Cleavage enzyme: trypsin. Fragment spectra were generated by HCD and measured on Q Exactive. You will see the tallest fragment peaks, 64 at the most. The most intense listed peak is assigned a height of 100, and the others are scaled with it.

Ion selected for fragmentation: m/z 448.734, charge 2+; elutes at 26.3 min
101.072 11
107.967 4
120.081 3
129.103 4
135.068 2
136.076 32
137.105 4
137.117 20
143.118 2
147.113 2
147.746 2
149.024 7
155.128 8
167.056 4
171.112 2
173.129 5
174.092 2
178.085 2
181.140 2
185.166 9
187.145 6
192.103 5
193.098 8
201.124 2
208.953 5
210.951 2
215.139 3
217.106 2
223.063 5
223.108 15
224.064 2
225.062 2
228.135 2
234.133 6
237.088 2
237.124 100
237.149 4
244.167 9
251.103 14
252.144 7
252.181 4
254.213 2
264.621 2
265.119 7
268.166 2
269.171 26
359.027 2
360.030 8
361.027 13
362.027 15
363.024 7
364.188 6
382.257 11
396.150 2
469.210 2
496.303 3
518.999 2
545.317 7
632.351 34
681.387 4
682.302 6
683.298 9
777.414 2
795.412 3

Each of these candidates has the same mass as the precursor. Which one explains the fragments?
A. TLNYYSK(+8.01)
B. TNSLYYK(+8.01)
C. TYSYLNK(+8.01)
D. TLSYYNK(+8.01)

Option C, TYSYLNK(+8.01). Count of matched b and y ions: 3 for A, 2 for B, 7 for C and 4 for D.

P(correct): 0.99
Assigned peaks: 237.124 -> a(2); 632.351 -> y(5); 136.076 -> imm. Y; 269.171 -> y(2); 137.117 -> y(1)-H2O; 223.108 -> internal-YS-CO; 251.103 -> internal-YS; 382.257 -> y(3); 155.128 -> y(1); 545.317 -> y(4); 252.144 -> y(2)-NH3; 265.119 -> b(2); 364.188 -> internal-SYL; 795.412 -> y(6); 777.414 -> y(6)-H2O; 228.135 -> internal-LN